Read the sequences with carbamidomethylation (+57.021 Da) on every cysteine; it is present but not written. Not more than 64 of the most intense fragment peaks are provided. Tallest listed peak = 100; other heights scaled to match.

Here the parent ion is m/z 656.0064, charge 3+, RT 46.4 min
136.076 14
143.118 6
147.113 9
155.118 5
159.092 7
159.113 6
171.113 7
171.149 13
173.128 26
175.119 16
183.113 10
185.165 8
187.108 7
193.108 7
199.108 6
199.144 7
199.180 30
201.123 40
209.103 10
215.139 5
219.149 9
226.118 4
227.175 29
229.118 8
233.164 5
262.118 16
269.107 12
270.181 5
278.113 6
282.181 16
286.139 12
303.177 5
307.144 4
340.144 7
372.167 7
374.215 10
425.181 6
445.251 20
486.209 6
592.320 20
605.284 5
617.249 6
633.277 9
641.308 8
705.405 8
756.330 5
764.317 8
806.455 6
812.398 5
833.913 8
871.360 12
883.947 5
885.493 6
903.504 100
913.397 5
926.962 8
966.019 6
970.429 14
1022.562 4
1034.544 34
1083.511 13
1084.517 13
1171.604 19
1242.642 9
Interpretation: LSVFNYAHMPTLFAAQR 99%
Molecular formula: C91H136N24O23S
Cleavages seen: 14 of 16
Stretches of unproven order: F4-Y6
Explained peaks:
136.08 → immonium Y
159.11 → SV-CO internal
171.11 → PT-CO internal
173.13 → a2
175.12 → y1
183.11 → b2-H2O
187.11 → SV internal
199.11 → PT internal
201.12 → b2
209.10 → AH internal
215.14 → TL internal
262.12 → FN internal
269.11 → HM internal
278.11 → NY internal
282.18 → b3-H2O
303.18 → y2
340.14 → AHM internal
372.17 → YAH internal
374.22 → y3
425.18 → FNY internal
445.25 → y4
486.21 → NYAH internal
592.32 → y5
705.41 → y6
806.46 → y7
833.91 → y14++
885.49 → y8-H2O
903.50 → y8
926.96 → y16++
1034.54 → y9
1171.60 → y10
1242.64 → y11

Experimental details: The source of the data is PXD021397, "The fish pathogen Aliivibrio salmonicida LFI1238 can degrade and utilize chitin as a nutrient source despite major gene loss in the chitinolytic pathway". Source organism: Aliivibrio salmonicida LFI1238. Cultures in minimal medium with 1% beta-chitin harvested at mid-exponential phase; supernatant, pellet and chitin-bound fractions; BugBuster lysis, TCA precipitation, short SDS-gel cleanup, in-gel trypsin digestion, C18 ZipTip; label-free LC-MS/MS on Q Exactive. Sample conditions: strain: LFI1238; medium: minimal medium with 1% beta-chitin as sole carbon source; time: mid-exponential phase. Enzymatic digestion was performed using trypsin. Acquired on Q Exactive with HCD.